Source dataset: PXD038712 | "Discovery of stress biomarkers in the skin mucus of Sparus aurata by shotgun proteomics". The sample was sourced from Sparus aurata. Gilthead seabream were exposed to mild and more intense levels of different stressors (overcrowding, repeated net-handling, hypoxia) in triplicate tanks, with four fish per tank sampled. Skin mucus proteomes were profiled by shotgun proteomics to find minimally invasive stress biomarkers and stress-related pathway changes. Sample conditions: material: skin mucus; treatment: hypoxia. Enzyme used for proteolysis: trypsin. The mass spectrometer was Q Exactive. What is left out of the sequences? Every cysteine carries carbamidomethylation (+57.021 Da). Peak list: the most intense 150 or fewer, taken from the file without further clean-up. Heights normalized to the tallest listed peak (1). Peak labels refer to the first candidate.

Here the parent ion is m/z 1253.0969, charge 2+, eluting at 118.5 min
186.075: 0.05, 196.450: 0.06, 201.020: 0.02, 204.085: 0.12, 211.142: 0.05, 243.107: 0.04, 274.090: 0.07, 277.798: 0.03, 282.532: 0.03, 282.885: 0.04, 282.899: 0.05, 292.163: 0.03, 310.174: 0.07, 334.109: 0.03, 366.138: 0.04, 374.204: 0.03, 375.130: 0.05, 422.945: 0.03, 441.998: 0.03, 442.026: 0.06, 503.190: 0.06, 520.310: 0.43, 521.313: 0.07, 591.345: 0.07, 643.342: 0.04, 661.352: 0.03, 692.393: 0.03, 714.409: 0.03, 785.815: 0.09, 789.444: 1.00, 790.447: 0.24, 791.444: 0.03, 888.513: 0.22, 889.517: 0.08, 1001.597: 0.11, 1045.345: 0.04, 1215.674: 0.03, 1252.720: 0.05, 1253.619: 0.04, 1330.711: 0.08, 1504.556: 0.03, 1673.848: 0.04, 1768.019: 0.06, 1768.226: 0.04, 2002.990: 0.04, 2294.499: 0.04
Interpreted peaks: [(310.17, "y2"), (520.31, "y4"), (591.35, "y5"), (692.39, "y6"), (789.44, "y7"), (888.51, "y8"), (1001.60, "y9"), (1330.71, "y12"), (2002.99, "y18"), (375.13, "b3"), (503.19, "b4"), (292.16, "y2-H2O"), (1045.35, "b9-NH3"), (211.14, "int PL"), (243.11, "int NQ"), (374.20, "int PLY"), (643.34, "int PTAPLY"), (521.31, "y4 isotope"), (790.45, "y7 isotope"), (791.44, "y7 2nd isotope"), (889.52, "y8 isotope")]
Shortlist:
* MENQSENNDIDDVIVPTAPLYK	90%
Formula: C107H169N27O40S; Calculated mass: 2504.1741 Da; Explained intensity: 71%; Bond coverage: 10 of 21; Protein match: Tumor susceptibility 101a (tsg101a, A0A671Y0A4); Position in protein: 305-326; Neutral mass: 2504.179 Da; Order not shown by the fragments: M1-N3, S5-I10, D11-V13, P19-L20, Y21-K22